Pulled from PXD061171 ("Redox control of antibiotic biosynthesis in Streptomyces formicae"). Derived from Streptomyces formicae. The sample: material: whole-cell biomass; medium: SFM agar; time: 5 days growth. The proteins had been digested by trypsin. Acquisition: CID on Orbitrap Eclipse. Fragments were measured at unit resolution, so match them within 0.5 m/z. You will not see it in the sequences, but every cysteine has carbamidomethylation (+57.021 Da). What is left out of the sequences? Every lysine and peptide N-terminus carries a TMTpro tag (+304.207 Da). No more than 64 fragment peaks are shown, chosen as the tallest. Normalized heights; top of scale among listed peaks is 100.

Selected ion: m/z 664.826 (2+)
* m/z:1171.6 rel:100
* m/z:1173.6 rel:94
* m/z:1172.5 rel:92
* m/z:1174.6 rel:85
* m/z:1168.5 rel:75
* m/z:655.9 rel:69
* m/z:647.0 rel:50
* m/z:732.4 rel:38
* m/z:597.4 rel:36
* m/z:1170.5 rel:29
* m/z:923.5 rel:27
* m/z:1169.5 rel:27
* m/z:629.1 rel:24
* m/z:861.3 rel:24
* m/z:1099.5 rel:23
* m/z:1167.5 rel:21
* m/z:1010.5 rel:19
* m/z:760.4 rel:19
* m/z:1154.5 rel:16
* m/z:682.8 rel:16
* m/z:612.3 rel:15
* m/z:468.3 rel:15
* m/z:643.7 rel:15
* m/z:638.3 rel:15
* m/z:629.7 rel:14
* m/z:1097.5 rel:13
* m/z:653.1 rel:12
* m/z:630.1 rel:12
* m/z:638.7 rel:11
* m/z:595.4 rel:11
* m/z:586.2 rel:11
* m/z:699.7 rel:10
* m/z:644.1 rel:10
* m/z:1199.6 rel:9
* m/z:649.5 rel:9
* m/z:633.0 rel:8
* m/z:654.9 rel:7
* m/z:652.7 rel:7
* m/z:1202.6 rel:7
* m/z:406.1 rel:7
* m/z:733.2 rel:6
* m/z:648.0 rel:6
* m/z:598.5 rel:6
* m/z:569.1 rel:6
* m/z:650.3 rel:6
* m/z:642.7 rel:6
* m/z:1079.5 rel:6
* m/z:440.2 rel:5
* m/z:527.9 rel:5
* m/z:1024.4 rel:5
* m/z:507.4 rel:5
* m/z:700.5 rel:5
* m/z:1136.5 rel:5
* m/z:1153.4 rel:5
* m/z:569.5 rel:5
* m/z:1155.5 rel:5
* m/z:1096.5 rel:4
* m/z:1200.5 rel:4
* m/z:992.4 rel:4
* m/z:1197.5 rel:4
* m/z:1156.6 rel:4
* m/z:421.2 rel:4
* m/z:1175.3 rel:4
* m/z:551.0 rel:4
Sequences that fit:
- YEYYSSGR, 99%
Mods: only the fixed ones
Share of listed intensity explained: 26%
Protein: Putative DNA-binding protein (KY5_3575c, A0A291QAT3)
Neutral mass: 1327.637 Da
Order taken from the database: none
Assigned peaks: 440.2 = a1 | 468.3 = b1 | 597.4 = b2 | 598.5 = b2 isotope | 655.9 = precursor-H2O^2+ | 732.4 = y6 | 733.2 = y6 isotope | 760.4 = b3 | 861.3 = y7 | 923.5 = b4 | 992.4 = b5-H2O | 1010.5 = b5 | 1079.5 = b6-H2O | 1097.5 = b6 | 1136.5 = b7-H2O | 1154.5 = b7 | 1155.5 = b7 isotope